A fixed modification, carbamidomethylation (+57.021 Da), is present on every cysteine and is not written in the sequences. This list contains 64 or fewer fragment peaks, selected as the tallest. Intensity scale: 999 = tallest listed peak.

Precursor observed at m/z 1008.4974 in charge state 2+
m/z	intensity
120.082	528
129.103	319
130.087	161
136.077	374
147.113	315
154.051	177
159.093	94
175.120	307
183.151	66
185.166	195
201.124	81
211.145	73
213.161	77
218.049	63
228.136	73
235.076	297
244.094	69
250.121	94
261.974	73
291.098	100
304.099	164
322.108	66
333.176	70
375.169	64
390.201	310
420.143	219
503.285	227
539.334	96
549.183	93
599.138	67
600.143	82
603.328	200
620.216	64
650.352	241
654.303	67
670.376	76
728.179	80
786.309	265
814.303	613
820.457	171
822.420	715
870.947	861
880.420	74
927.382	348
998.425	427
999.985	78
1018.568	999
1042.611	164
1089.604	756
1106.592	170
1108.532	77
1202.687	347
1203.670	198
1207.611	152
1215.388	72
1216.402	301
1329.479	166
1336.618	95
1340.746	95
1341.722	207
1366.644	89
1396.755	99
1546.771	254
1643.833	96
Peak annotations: y1 +K at 147.113 | y3 +GE at 333.176 | y4 +G at 390.201 | y5 +L at 503.285 | y6 +F at 650.352 | y8 +GL at 820.457 | y10 +PT at 1018.568 | y11 +A at 1089.604 | y12 +L at 1202.687 | y13²⁺ +H at 670.376 | y14 +G at 1396.755 | b2 +[Formyl]-DF at 291.098 | b3 +E at 420.143 | b4 +E at 549.183 | b5 +A at 620.216 | b7 +GH at 814.303 | b8 +L at 927.382 | b9 +A at 998.425 | b13 at 1366.644 | y1-H2O at 129.103 | y1-NH3 at 130.087 | a7 at 786.309 | parent-NH3²⁺ at 999.985 | int. LGG at 228.136 | int. GGE at 244.094 | imm. F at 120.082
Potential peptides:
1) [Formyl]-DFEEAGHLAPTGLFLGGEK: 0.80

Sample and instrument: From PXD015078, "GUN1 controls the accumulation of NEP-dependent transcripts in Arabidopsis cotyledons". The material is from Arabidopsis thaliana. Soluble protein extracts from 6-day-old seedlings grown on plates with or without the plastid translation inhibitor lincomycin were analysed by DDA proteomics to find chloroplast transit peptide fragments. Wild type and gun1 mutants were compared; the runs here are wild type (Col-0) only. Sample conditions: strain: Col-0; genotype: wild type; material: seedlings (cotyledons); treatment: lincomycin; time: 6 days after sowing; extract: soluble protein fraction. The proteins underwent trypsin digestion. The data come from Q Exactive.